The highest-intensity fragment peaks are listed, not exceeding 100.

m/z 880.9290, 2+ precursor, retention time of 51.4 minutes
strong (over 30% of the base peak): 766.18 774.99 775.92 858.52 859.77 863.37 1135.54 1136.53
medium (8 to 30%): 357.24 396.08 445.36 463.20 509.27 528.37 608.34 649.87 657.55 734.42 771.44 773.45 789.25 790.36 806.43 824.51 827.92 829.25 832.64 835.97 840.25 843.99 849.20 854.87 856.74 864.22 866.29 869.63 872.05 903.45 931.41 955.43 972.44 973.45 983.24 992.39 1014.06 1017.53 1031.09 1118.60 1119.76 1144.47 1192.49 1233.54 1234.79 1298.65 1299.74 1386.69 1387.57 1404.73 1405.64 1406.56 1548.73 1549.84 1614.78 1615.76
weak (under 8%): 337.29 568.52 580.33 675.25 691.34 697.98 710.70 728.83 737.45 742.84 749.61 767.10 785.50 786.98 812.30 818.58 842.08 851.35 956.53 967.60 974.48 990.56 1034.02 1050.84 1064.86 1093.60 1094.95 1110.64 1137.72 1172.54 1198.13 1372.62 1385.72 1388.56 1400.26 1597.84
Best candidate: LVYSYYNSNEGNPLK
Probability: 99%
Mods: none
Monoisotopic mass: 1759.8417 Da
Intensity explained: 51%
Neutral mass: 1759.843 Da
Stretches of unproven order: Y6-N7, N9-E10, G11-N12, P13-L14
Fragment assignments: 774.99 (y13++), 1135.54 (y10), 1136.53 (y10 isotope), 858.52 (y8), 766.18 (y13-H2O++), 973.45 (b8-NH3), 1298.65 (y11), 1386.69 (b12-H2O), 357.24 (y3), 872.05 (p-H2O++), 972.44 (y9 or b8-H2O), 771.44 (y7 or b6-H2O), 445.36 (b4-H2O), 1404.73 (b12), 528.37 (y5), 1387.57 (b12-H2O isotope), 1405.64 (b12 isotope), 649.87 (y11++), 1549.84 (y13 isotope), 1299.74 (y11 isotope), 1118.60 (y10-NH3), 1548.73 (y13), 1233.54 (b10), 824.51 (y14++), 1119.76 (y10-NH3 isotope), 463.20 (b4), 608.34 (b5-H2O), 903.45 (b7), 1614.78 (b14), 1597.84 (b14-NH3), 1385.72 (y12), 990.56 (b8), 974.48 (b8-NH3 isotope), 568.52 (y10++)

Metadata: The sample was obtained from Clostridioides difficile 050-P50-2011. Sample details: material: cells (cytoplasmic proteome); genotype: wild type; treatment: low iron; dose: 0.2 µM iron; time: exponential growth phase; medium: Clostridium difficile minimal medium (CDMM). enzyme=trypsin. Acquired on LTQ Orbitrap Elite with CID. Fragment tolerance: 0.5 m/z.